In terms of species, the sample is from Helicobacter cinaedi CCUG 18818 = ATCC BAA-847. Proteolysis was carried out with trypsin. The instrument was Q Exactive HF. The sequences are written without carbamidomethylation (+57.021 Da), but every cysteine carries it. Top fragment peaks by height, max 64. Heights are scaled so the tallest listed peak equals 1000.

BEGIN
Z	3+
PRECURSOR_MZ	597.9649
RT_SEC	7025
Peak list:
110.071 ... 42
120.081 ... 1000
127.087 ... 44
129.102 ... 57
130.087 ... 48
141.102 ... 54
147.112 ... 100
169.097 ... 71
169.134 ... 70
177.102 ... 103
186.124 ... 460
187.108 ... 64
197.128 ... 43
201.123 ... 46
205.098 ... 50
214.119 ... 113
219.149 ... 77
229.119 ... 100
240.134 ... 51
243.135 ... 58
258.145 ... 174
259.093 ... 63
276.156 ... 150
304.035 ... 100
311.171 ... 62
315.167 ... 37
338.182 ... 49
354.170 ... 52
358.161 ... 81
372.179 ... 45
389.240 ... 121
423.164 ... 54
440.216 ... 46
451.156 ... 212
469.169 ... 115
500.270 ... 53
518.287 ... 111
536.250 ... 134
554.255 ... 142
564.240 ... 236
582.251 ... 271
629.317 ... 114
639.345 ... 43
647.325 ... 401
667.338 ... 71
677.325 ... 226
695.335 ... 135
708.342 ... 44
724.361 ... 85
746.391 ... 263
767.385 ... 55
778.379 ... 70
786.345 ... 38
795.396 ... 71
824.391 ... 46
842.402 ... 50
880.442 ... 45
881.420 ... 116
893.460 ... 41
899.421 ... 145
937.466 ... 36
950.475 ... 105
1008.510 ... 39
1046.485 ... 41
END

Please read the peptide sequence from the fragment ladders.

The precursor is at m/z 597.9649, its charge is 3+, and its neutral mass is 1790.873 Da.

y ladder from the C-terminus, baseline water + proton = 19.018:
y1 147.112: +128.094 = K
y2 276.156: +129.044 = E
y3 389.240: +113.084 = L/I
y4 518.287: +129.047 = E
y5 647.325: +129.038 = E
y6 746.391: +99.066 = V
y7 893.460: +147.069 = F
y8 950.475: +57.015 = G
End of the y ladder to MH+: 841.41 = a gap of unknown composition

b series, reading in from the N-terminus, initial value a proton (1.007):
b? 469.169: +468.162 = a gap of unknown composition
b? 582.251: +113.082 = L/I
b? 695.335: +113.084 = L/I
b? 842.402: +147.067 = F
b? 899.421: +57.019 = G
b? 1046.485: +147.064 = F

So far the sequence reads [468.162 Da]LLFGFVEELEK, with masses in place of the unread parts. Leu and Ile weigh the same, so both are written L.

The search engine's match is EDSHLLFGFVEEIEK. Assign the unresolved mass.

EDSH weighs 468.160, for the gap of 468.162.
Total: 1790.873 Da calculated, 1790.873 Da from the precursor.

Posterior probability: 0.99
Peak labels:
* 120.081 = immonium F
* 647.325 = y(5)
* 582.251 = b(5)
* 746.391 = y(6)
* 564.240 = b(5)-H2O
* 677.325 = b(6)-H2O
* 451.156 = b(4)-H2O
* 258.145 = y(2)-H2O
* 276.156 = y(2)
* 899.421 = b(8)
* 554.255 = a(5)
* 695.335 = b(6)
* 389.240 = y(3)
* 881.420 = b(8)-H2O
* 469.169 = b(4)
* 629.317 = y(5)-H2O
* 518.287 = y(4)
* 950.475 = y(8)
* 177.102 = int. FG-CO
* 147.112 = y(1)
* 229.119 = int. VE
* 358.161 = int. VEE
* 667.338 = a(6)
* 259.093 = int. EE
* 243.135 = int. EI
* 129.102 = y(1)-H2O
* 500.270 = y(4)-H2O
* 205.098 = int. FG
* 842.402 = b(7)
* 338.182 = int. SHL
* 130.087 = y(1)-NH3
* 824.391 = b(7)-H2O
* 201.123 = int. VE-CO
* 110.071 = immonium H
* 893.460 = y(7)
* 1046.485 = b(9)